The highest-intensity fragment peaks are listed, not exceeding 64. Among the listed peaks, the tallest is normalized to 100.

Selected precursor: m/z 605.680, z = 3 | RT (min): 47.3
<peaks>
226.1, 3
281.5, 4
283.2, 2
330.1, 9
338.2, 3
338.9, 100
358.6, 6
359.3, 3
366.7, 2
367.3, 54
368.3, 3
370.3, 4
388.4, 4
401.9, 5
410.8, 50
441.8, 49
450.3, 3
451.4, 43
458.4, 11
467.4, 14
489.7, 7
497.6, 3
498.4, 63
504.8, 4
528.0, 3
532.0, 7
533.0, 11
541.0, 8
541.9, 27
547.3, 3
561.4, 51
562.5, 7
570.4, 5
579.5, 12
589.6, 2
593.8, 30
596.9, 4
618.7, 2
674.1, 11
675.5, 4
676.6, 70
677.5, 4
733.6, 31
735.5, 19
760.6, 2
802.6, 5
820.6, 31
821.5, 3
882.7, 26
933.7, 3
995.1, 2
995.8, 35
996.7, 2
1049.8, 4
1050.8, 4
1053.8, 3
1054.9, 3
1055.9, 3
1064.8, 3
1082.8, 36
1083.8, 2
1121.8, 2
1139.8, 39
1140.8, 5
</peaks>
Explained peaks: 451.4: y1+, 579.5: y2+, 676.6: y3+, 338.9: y3++, 733.6: y4+, 367.3: y4++, 820.6: y5+, 410.8: y5++, 933.7: y6+, 467.4: y6++, 541.0: y7++, 735.5: b4+, 882.7: b5+, 441.8: b5++, 995.8: b6+, 498.4: b6++, 1082.8: b7+, 541.9: b7++, 1139.8: b8+, 570.4: b8++, 802.6: y5-H2O+, 458.4: y6-H2O++, 533.0: b7-H2O++, 1121.8: b8-H2O+, 674.1: b10-H2O++, 561.4: b8-H2O++ or y2-H2O+, 677.5: y3+ isotope, 821.5: y5+ isotope, 996.7: b6+ isotope, 1083.8: b7+ isotope, 1140.8: b8+ isotope
First choice: (tmtpro)-TNSQFLSGPQK(tmtpro)
ID confidence: 99%
Mods: a TMTpro tag on the N-terminus and a TMTpro tag on K11
Chemical formula: C68[13C]14H133N17[15N]4O24
Protein match: U3 small nucleolar RNA-associated protein 25 homolog (UTP25, Q68CQ4)
Position in protein: 260-270
Protein's organism: Homo sapiens
Order taken from the database: T1-Q4

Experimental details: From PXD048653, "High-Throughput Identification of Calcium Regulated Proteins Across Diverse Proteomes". Taxonomy: Homo sapiens. HEK293T lysate mixed with EGTA, CaCl2, MgCl2 or both, heated 42-62 °C, soluble fraction collected; reduced, alkylated, SP3 cleanup, LysC/trypsin digestion, TMTpro labelling, fractionation; Orbitrap Eclipse LC-MS/MS. Digested with trypsin. Which instrument and fragmentation? Orbitrap Eclipse and CID. Fragments were measured at unit resolution, so match them within 0.5 m/z.